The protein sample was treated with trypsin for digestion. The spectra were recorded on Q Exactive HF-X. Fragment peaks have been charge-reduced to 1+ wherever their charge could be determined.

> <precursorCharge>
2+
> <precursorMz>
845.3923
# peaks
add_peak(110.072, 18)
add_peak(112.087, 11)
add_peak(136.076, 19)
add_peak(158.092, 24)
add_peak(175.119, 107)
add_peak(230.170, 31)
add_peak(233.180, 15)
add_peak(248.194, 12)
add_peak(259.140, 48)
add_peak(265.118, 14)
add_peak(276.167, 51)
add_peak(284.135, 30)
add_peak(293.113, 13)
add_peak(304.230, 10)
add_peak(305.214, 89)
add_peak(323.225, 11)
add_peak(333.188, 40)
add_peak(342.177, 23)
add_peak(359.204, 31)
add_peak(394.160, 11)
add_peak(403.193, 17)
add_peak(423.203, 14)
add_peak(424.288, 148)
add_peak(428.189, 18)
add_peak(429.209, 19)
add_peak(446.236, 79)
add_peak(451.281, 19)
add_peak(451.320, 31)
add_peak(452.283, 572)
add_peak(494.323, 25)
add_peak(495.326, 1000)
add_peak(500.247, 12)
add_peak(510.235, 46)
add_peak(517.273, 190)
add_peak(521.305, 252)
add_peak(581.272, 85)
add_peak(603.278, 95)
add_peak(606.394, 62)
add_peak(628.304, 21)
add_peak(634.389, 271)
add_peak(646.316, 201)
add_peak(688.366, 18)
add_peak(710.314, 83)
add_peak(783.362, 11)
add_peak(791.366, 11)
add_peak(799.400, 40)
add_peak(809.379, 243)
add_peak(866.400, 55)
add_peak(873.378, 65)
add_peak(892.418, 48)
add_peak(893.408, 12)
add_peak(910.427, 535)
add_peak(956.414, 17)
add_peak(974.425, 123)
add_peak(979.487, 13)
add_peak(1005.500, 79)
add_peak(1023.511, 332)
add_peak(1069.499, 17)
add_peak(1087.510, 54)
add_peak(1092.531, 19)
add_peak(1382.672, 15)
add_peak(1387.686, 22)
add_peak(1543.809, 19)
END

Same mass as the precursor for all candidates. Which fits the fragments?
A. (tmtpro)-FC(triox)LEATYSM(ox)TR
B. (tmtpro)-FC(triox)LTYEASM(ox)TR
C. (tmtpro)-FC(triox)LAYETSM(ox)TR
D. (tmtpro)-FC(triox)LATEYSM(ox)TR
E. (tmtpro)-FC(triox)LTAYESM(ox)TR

Answer: B ((tmtpro)-FC(triox)LTYEASM(ox)TR). b and y ions that find a matching peak: 8 for A, 11 for B, 8 for C, 8 for D and 9 for E.

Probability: 90%
Ion assignments: b1+ (452.28), y8-CH4SO+ (910.43), y9-CH4SO+ (1023.51), y7-CH4SO+ (809.38), y6-CH4SO+ (646.32), y5-CH4SO+ (517.27), a1+ (424.29), y8+ (974.43), y1+ (175.12), b2+ (603.28), tag ion (305.21), y5+ (581.27), y6+ (710.31), y4-CH4SO+ (446.24), y7+ (873.38), y9+ (1087.51), y2+ (276.17), y2-NH3+ (259.14), y4+ (510.24), b4-H2O+ (799.40), y3-CH4SO+ (359.20), y1-NH3+ (158.09), imm(Y) (136.08), a3+ (688.37), y7-H2O++ (428.19), y9-H2O+ (1069.50), y8-H2O+ (956.41), y3+ (423.20), imm(R-NH3) (112.09), internal TYE (394.16)